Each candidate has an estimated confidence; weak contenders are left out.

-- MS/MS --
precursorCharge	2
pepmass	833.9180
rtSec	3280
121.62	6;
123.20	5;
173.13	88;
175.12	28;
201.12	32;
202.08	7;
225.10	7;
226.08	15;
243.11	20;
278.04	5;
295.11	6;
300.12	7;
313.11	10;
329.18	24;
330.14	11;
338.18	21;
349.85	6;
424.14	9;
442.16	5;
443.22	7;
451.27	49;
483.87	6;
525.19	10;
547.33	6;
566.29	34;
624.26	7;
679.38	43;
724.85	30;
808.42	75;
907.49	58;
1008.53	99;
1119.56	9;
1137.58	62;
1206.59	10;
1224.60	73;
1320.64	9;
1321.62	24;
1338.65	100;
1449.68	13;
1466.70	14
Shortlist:
1. SLQNSETVEIDIYR [99%]
Modified residues: none
Chemical formula: C71H115N19O27
Monoisotopic mass: 1665.8210 Da
Mass error: +0.3 ppm
Backbone bonds with an ion: 12 of 13
Source protein: Nephrocystin 3-like N-terminal domain-containing protein (ASPBRDRAFT_211648, A0A1L9U3L0)
Observed mass: 1665.821 Da
Interpreted peaks:
| m/z | ion |
|---|---|
| 173.13 | a(2) |
| 175.12 | y(1) |
| 201.12 | b(2) |
| 202.08 | NS internal |
| 243.11 | QN internal |
| 329.18 | b(3) |
| 330.14 | QNS internal |
| 338.18 | y(2) |
| 443.22 | b(4) |
| 451.27 | y(3) |
| 566.29 | y(4) |
| 679.38 | y(5) |
| 724.85 | y(12)-H2O 2+ |
| 808.42 | y(6) |
| 907.49 | y(7) |
| 1008.53 | y(8) |
| 1119.56 | y(9)-H2O |
| 1137.58 | y(9) |
| 1206.59 | y(10)-H2O |
| 1224.60 | y(10) |
| 1320.64 | y(11)-H2O |
| 1321.62 | y(11)-NH3 |
| 1338.65 | y(11) |
| 1449.68 | y(12)-NH3 |
| 1466.70 | y(12) |

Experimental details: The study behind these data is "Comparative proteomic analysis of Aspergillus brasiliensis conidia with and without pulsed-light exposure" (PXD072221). Source organism: Aspergillus brasiliensis CBS 101740. Sample conditions: strain: CBS 101740; material: conidia; treatment: pulsed light; dose: 1.24 J/cm2. The protease used was trypsin. These spectra were measured on Q Exactive HF.